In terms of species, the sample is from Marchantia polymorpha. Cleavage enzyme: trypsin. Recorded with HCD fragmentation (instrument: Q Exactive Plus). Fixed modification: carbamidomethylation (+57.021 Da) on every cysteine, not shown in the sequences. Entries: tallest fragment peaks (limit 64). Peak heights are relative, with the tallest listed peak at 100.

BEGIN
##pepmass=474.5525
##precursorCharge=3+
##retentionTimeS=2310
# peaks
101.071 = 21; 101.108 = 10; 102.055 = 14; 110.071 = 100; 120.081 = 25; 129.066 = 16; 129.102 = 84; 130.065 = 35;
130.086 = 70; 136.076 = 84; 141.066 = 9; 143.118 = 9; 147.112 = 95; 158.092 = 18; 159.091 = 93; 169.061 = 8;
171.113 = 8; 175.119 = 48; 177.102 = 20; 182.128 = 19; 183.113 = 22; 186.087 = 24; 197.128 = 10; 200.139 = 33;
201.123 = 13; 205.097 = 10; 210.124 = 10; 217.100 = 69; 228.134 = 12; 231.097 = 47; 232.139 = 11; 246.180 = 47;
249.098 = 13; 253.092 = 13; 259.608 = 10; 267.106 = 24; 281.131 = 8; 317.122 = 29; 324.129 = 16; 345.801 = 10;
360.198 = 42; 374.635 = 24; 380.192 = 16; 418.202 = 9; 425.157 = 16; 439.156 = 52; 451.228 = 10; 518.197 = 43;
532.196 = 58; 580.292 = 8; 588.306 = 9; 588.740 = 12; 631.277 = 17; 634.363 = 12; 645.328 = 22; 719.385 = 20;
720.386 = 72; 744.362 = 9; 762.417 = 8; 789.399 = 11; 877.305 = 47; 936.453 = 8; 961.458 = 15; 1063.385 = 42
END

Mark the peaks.
147.112 = y1, 246.180 = y2, 961.458 = y8, 253.092 = b2, 324.129 = b3, 231.097 = b4++, 259.608 = b5++, 317.122 = b6++, 374.635 = b7++, 877.305 = b8, 439.156 = b8++, 1063.385 = b9, 532.196 = b9++, 588.740 = b10++, 129.102 = y1-H2O, 130.086 = y1-NH3, 101.108 = imm. K, 102.055 = imm. E, 110.071 = imm. H, 159.091 = imm. W

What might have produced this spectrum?
HDAHGDDEWIVK
Match confidence: confident

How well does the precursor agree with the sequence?
Taking 474.5530 as the calculated m/z, the error equals -1.0 ppm.